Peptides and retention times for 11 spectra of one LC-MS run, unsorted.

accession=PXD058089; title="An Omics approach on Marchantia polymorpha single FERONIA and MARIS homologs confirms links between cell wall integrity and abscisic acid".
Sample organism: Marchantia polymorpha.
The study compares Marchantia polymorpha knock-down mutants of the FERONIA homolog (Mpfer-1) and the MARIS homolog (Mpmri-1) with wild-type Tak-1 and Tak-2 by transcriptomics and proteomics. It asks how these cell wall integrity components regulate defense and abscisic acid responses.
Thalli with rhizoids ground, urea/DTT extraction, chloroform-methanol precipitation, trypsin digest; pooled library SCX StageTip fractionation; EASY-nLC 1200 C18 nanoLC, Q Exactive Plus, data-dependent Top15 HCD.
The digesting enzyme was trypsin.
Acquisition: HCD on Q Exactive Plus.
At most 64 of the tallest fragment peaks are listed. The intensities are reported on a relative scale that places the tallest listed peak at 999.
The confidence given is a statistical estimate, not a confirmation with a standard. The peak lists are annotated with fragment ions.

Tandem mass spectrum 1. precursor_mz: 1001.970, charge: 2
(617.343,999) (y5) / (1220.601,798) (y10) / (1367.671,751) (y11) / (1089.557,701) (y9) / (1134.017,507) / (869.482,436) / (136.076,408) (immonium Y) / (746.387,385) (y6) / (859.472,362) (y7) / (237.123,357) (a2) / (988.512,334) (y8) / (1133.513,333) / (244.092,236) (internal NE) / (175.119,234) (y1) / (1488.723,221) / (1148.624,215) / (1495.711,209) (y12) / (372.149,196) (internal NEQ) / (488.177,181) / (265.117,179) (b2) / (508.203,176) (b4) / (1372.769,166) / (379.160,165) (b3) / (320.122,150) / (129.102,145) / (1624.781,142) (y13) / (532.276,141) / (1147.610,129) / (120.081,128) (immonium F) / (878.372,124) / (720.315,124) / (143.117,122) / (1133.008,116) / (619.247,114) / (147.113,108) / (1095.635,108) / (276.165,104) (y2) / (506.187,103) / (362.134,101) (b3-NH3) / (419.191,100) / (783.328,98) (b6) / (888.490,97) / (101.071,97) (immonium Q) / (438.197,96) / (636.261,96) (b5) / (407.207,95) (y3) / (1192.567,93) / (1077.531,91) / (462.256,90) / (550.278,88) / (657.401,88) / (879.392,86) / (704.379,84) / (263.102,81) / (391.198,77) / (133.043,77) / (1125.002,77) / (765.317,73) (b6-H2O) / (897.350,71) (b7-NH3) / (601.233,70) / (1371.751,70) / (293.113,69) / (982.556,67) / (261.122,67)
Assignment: TYNEQFMTELEPLMTR (99%)
Retention time: 90.1 min

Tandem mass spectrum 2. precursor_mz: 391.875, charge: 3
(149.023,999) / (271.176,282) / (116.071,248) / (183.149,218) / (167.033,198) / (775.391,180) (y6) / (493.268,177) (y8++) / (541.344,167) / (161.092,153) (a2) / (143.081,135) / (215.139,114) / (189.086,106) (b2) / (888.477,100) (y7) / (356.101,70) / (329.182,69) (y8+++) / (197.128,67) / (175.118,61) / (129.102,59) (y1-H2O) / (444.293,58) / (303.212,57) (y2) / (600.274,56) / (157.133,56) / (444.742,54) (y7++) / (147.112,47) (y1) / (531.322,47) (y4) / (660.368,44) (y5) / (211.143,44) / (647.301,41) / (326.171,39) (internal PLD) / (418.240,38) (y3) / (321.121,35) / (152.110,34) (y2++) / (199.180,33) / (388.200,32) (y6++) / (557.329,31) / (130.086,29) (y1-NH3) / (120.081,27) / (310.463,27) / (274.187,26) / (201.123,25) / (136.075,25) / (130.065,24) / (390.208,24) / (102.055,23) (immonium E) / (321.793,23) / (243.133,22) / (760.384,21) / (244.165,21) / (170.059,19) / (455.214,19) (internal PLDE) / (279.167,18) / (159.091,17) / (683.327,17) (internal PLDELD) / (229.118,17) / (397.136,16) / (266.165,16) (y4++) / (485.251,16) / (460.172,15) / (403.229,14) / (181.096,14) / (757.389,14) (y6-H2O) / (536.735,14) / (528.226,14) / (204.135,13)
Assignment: STPLDELDRK (99%)
Retention time: 49.4 min

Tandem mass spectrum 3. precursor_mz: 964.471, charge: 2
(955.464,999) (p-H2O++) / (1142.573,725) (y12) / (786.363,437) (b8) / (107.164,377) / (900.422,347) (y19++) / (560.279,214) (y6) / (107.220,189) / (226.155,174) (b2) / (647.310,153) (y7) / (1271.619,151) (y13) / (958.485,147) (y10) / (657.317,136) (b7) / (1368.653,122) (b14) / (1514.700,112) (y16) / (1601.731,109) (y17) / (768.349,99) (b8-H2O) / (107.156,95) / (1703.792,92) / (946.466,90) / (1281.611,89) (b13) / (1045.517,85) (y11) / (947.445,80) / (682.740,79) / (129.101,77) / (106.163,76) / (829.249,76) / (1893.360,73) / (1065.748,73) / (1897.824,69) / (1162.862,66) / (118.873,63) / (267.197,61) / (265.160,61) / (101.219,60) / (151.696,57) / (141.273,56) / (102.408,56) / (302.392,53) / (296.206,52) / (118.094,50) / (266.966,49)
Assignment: KPTSGGEEPSPTLSPSGSGR (99%)
Retention time: 32.3 min

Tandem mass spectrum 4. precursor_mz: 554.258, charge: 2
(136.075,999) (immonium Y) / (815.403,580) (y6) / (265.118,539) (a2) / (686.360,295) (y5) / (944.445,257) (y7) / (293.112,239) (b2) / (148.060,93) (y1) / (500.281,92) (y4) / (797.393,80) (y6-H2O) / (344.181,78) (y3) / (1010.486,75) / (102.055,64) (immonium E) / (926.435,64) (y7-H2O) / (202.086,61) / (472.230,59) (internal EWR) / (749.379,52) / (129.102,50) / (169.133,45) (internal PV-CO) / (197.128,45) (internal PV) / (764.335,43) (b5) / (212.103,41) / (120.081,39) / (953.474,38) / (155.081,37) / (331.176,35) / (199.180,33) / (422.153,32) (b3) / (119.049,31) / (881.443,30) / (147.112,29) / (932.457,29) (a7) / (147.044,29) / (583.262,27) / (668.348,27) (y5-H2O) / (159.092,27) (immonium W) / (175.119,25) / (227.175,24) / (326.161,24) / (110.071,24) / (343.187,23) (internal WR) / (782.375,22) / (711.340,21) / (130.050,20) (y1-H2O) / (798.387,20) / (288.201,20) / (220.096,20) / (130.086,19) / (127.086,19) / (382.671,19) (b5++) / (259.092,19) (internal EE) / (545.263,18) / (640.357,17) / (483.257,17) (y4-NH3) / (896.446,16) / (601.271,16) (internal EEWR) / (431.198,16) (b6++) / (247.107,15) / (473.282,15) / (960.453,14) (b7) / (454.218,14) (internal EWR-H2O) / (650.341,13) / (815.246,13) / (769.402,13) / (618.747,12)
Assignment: YEEWRPVE (99%)
Retention time: 54.3 min

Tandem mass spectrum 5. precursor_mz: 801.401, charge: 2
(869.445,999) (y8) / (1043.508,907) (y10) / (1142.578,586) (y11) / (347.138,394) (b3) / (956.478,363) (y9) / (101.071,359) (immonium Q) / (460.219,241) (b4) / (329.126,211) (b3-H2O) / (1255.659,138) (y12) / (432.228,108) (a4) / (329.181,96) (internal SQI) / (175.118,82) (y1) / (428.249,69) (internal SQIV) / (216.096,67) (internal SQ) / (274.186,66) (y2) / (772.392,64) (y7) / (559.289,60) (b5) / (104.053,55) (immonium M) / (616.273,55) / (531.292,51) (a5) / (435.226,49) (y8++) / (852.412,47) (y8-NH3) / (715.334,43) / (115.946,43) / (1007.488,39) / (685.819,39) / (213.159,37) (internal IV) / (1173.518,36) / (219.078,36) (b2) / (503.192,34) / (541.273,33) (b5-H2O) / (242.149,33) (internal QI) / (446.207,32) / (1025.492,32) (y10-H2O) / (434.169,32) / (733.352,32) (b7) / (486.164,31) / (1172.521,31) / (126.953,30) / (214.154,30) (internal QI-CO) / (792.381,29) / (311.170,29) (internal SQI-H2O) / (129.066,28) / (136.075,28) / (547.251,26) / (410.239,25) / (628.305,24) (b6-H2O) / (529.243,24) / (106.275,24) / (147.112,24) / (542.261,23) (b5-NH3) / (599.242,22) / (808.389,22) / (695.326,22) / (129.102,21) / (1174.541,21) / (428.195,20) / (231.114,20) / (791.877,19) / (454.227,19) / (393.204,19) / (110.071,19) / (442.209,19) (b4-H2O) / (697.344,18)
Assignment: MSQIVSSPPNTGEVR (99%)
Retention time: 52.7 min

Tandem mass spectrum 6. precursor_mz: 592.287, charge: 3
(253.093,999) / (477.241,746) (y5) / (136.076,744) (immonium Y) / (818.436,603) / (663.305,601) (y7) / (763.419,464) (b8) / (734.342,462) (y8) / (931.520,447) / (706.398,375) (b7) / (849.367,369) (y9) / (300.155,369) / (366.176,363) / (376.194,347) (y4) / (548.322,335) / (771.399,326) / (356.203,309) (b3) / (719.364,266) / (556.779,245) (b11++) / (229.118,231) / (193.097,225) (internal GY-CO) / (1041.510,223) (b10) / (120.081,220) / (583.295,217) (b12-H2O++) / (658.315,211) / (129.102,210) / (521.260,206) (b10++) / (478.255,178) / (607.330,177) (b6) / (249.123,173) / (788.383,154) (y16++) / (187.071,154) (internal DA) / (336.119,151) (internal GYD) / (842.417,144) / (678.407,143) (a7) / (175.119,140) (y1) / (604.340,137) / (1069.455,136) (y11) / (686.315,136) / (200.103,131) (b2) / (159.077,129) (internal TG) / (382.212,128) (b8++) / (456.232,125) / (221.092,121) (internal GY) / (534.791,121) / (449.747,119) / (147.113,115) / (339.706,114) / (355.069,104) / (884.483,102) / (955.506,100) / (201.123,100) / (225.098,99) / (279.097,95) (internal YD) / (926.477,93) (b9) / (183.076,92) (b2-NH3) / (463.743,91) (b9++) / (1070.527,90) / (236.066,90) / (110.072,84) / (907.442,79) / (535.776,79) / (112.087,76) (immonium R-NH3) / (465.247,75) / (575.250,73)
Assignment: AQRPPGVGYDAADTGSGR (99%)
Probably mixed in: DHIVDTAVSAR [z=2] - 253.09 -> b2 | 366.18 -> b3 | 465.25 -> b4 | 604.34 -> y6 | 719.36 -> y7 | 818.44 -> y8 | 931.52 -> y9
Retention time: 35.2 min

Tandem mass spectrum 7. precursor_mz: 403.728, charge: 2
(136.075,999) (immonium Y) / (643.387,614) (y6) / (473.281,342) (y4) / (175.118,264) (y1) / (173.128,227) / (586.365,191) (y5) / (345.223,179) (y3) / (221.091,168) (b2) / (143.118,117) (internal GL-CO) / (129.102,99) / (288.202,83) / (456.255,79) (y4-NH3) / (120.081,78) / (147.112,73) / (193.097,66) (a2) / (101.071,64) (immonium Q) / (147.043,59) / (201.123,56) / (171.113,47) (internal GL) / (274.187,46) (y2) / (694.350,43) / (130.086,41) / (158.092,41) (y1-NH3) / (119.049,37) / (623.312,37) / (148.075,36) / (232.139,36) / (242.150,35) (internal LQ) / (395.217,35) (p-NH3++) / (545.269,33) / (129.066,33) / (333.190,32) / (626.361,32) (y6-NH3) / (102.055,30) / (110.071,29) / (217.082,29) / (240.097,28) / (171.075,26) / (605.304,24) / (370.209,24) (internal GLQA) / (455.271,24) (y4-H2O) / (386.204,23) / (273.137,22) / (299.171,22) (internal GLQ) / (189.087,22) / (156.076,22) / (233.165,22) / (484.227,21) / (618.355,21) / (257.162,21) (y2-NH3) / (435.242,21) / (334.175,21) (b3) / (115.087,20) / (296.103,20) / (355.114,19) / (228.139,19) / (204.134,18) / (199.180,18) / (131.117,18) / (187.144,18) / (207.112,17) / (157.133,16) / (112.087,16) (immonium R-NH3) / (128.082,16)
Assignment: YGLQAVR (99%)
Retention time: 36.0 min

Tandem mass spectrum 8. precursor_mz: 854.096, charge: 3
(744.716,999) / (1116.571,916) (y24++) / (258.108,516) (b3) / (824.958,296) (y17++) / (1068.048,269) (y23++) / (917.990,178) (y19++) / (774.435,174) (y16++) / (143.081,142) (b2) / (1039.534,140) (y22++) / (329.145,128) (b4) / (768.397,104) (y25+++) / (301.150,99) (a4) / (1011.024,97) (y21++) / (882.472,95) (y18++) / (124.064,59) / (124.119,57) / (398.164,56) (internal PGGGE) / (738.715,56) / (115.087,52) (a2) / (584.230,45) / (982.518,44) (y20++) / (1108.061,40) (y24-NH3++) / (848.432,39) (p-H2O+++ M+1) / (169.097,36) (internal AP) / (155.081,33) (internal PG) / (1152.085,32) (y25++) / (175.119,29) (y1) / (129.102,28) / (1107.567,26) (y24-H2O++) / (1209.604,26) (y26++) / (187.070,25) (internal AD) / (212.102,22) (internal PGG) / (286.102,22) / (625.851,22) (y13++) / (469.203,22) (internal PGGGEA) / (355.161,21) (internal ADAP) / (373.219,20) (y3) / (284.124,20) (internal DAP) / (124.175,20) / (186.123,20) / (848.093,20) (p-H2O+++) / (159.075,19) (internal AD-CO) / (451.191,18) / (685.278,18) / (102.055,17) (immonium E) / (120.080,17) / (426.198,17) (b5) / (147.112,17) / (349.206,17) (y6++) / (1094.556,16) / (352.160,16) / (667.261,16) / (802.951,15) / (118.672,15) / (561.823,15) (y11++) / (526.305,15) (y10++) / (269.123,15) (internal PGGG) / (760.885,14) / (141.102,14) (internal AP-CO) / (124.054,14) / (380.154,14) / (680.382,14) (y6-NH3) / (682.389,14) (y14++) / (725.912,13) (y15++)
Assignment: AADAPGGGEADTPSLGAAGPSLPARPTR (99%)
Retention time: 65.6 min

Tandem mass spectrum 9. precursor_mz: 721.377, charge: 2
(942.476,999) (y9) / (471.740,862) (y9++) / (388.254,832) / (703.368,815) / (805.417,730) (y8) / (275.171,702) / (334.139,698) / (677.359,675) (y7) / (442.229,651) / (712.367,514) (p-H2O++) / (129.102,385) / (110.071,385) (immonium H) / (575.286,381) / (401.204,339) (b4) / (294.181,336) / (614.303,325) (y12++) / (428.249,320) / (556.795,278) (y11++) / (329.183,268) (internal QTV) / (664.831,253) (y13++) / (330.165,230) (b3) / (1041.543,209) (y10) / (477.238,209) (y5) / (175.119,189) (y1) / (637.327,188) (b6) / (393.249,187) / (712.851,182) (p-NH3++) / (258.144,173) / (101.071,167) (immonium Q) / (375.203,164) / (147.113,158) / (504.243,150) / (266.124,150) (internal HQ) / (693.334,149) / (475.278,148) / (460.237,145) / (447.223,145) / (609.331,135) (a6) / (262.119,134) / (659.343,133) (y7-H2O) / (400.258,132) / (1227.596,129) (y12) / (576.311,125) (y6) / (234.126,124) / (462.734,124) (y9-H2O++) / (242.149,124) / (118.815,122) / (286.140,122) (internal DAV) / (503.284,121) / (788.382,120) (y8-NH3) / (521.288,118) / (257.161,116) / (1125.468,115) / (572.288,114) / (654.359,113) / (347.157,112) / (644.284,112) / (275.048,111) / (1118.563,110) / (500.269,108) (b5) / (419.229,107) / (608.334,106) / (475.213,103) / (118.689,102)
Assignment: LTDAVHQTVTSGGR (99%)
Retention time: 29.6 min

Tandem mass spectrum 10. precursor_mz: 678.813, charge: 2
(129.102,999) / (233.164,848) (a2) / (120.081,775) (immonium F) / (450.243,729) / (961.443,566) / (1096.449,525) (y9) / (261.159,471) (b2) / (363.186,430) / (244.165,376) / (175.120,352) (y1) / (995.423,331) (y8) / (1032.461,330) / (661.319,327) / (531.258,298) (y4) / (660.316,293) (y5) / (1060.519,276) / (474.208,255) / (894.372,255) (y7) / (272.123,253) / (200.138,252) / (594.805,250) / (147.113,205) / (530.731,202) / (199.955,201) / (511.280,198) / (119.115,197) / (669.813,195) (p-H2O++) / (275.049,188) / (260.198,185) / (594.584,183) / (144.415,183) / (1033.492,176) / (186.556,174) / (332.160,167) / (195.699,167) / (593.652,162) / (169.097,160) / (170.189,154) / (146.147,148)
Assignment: FLTTSM[Oxidation]EQNNR (99%)
Retention time: 29.9 min

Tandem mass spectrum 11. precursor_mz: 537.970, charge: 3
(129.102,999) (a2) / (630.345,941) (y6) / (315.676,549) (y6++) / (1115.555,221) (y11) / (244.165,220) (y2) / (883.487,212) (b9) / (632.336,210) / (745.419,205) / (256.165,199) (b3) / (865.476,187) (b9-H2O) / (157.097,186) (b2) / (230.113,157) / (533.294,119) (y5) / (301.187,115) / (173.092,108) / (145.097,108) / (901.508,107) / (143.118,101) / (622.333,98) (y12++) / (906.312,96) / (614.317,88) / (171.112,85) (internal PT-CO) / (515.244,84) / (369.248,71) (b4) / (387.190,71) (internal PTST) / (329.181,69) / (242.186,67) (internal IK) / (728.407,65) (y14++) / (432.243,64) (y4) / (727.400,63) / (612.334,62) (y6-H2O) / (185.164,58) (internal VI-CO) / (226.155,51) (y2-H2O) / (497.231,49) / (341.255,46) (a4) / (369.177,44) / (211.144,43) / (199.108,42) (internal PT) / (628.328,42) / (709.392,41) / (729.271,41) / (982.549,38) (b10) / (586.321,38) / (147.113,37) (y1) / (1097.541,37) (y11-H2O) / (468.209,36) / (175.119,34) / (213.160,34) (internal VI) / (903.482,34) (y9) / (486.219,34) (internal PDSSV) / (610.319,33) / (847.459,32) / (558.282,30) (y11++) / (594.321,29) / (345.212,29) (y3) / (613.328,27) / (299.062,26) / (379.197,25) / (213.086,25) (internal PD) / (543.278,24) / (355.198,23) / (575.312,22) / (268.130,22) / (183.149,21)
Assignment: GVVIKPDSSVPTSTPK (99%)
Probably mixed in: TAGVIGSEALR [z=2] - 173.09 -> b2 | 175.12 -> y1 | 230.11 -> b3 | 329.18 -> b4 | 575.31 -> y5 | 586.32 -> b7 | 632.34 -> y6 | 745.42 -> y7 | 901.51 -> y9
Retention time: 47.8 min